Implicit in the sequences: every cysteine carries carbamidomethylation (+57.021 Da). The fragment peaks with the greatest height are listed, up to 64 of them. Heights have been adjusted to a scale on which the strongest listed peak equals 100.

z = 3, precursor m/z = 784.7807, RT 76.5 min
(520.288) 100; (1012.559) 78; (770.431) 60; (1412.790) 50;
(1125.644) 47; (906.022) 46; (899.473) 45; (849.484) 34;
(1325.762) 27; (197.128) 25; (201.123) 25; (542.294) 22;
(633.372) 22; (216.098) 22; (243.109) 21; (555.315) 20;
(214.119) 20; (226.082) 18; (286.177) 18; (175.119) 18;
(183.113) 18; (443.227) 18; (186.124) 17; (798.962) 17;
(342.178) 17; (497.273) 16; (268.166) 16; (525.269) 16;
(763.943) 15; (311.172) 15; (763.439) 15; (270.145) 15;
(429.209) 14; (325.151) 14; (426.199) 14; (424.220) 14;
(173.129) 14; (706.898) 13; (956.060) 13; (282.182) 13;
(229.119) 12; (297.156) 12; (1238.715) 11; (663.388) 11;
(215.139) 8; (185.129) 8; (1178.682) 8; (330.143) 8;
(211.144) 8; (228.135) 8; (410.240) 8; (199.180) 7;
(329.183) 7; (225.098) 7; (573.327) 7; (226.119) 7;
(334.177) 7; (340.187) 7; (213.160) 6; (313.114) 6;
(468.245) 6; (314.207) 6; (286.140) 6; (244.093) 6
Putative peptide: LSQNVITAISSLILEHLPFTR
Estimated probability: 99%
Also possible: none in contention
Mods: none
Molecular formula: C107H178N28O31
Theoretical neutral mass: 2351.3213 Da
Error: -0.4 ppm
Explained intensity: 79%
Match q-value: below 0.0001
Peak identities:
| m/z | ion |
|---|---|
| 173.129 | a(2) |
| 175.119 | y(1) |
| 183.113 | b(2)-H2O |
| 185.129 | internal AI |
| 186.124 | internal NV-CO |
| 197.128 | internal IT-H2O |
| 201.123 | b(2) |
| 211.144 | internal LP |
| 213.160 | internal VI |
| 214.119 | internal NV |
| 215.139 | internal IT |
| 216.098 | internal SQ |
| 243.109 | internal QN |
| 268.166 | internal ITA-H2O |
| 286.177 | internal ITA |
| 311.172 | b(3)-H2O |
| 314.207 | internal VIT |
| 329.183 | b(3) |
| 330.143 | internal SQN |
| 342.178 | internal QNV |
| 426.199 | b(4)-NH3 |
| 429.209 | internal SQNV |
| 443.227 | b(4) |
| 520.288 | y(4) |
| 525.269 | b(5)-NH3 |
| 542.294 | b(5) |
| 633.372 | y(5) |
| 663.388 | y(11)++ |
| 706.898 | y(12)++ |
| 763.439 | y(13)++ |
| 763.943 | y(13)++ isotope |
| 770.431 | y(6) |
| 798.962 | y(14)++ |
| 849.484 | y(15)++ |
| 899.473 | y(7) |
| 906.022 | y(16)++ |
| 1012.559 | y(8) |
| 1125.644 | y(9) |
| 1325.762 | y(11) |
| 1412.790 | y(12) |

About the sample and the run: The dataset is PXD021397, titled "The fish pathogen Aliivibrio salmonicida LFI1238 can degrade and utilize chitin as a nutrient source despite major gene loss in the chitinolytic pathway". Source organism: Aliivibrio salmonicida LFI1238. Conditions of this sample: strain: LFI1238; medium: minimal medium with 1% beta-chitin as sole carbon source; time: mid-exponential phase. Proteins were proteolysed with trypsin. Instrument: Q Exactive (fragmentation by HCD).